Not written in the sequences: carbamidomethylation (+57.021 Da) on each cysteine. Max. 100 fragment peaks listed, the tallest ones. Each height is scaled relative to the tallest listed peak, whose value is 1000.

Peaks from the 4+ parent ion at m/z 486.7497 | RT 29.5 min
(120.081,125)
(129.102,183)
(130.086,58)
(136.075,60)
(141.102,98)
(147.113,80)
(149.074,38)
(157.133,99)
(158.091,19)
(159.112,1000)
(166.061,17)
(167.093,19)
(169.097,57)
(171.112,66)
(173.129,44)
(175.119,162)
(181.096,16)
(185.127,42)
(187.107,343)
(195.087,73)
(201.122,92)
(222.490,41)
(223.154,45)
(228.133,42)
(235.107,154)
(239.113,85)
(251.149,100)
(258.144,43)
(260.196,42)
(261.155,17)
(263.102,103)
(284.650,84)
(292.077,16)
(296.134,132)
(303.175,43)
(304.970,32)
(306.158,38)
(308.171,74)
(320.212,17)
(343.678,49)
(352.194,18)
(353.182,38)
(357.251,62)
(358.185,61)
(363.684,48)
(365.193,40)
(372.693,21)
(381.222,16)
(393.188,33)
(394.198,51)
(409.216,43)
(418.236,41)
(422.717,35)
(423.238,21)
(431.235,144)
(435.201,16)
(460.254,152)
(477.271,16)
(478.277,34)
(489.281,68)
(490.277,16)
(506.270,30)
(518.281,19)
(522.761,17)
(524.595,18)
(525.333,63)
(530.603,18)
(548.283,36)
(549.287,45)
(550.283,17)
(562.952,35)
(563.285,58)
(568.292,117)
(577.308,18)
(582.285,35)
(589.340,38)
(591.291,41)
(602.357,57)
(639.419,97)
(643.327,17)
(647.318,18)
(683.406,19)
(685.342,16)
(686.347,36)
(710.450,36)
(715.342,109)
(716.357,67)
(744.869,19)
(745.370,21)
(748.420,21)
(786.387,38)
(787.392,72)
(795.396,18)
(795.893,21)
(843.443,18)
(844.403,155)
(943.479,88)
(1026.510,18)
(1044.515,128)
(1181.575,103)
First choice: SVAPTGHLHTVEFHQQR [high, 99%]
Modifications: none
Explained intensity: 60%
Bond coverage: 14 of 16
Source protein: tRNA (adenine(58)-N(1))-methyltransferase catalytic subunit TRMT61A (Trmt61a, Q80XC2)
Species: Mus musculus
Neutral mass: 1942.970 Da
Stretches of unproven order: S1-V2, H7-L8
Annotation: 120.081 [Imm-F], 158.091 [y1-NH3], 159.112 [a2], 167.093 [GH-CO internal], 169.097 [b2-H2O], 171.112 [VA internal], 173.129 [TV-CO internal], 175.119 [y1], 187.107 [b2], 195.087 [GH internal], 201.122 [TV internal], 223.154 [HL-CO internal], 239.113 [HT internal], 251.149 [HL internal], 258.144 [b3], 284.650 [y4++], 296.134 [TGH internal], 303.175 [y2], 308.171 [GHL internal], 352.194 [LHT internal], 358.185 [y5++], 393.188 [PTGH internal], 409.216 [TGHL internal], 431.235 [y3], 506.270 [PTGHL internal], 522.761 [y8++], 530.603 [y13+++], 550.283 [y4-H2O], 562.952 [y14+++], 563.285 [y14+++ M+1], 568.292 [y4], 582.285 [y9-H2O++], 591.291 [y9++], 643.327 [PTGHLH internal], 716.357 [y11++], 744.869 [y12++], 745.370 [y12++ M+1], 786.387 [y13-H2O++], 795.396 [y13++], 795.893 [y13++ M+1], 844.403 [y6], 943.479 [y7], 1026.510 [y8-H2O], 1044.515 [y8], 1181.575 [y9]

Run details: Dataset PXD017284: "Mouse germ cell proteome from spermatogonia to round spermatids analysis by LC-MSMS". Species of origin: Mus musculus. Experimental condition: material: male germ cells; fraction: fraction 3. Proteins were digested with trypsin. Measured on Q Exactive HF (HCD).